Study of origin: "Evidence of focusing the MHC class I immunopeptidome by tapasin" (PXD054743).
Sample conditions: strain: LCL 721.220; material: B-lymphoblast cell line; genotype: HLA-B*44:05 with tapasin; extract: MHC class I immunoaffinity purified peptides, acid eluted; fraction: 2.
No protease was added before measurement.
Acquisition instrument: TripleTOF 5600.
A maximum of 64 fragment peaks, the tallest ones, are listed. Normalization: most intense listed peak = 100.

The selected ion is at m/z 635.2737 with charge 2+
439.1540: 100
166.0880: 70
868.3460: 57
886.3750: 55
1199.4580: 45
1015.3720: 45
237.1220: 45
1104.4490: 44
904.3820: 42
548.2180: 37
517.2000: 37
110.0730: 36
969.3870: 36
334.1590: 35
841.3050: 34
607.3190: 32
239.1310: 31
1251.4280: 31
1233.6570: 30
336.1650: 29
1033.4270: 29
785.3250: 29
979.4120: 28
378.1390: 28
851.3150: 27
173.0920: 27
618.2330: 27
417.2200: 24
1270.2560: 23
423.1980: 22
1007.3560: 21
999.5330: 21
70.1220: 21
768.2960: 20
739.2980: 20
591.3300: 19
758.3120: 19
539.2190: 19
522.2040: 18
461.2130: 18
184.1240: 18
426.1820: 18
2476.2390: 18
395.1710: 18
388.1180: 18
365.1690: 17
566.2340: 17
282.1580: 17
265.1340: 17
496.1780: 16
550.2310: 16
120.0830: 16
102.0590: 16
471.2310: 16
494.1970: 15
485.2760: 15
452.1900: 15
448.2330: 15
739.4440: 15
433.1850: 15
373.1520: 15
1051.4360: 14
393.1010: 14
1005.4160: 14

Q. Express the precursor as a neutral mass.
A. 1268.533 Da. Working: subtract the proton mass 1.00728 from the m/z, then multiply by 2.

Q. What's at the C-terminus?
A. Phenylalanine, written F.

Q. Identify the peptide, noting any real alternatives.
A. QEHGSYTTEAF
Conf.: near certain

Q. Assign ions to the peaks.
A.
110.0730: imm. H
120.0830: imm. F
166.0880: y1
237.1220: y2
378.1390: b3-NH3
395.1710: b3
452.1900: b4
522.2040: b5-NH3
539.2190: b5
785.3250: b7-H2O
886.3750: b8-H2O
904.3820: b8
1033.4270: b9
1104.4490: b10

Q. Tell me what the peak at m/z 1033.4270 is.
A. The signal at m/z 1033.4270 corresponds to b9, namely the first 9 residues (QEHGSYTTE), charge 1+.

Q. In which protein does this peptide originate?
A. Phosphatidylinositol 4-kinase beta (PI4KB, Q9UBF8), residues 636 to 646.

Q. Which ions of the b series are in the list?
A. b3, b4, b5, b8, b9 and b10.

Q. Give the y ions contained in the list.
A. y1 and y2.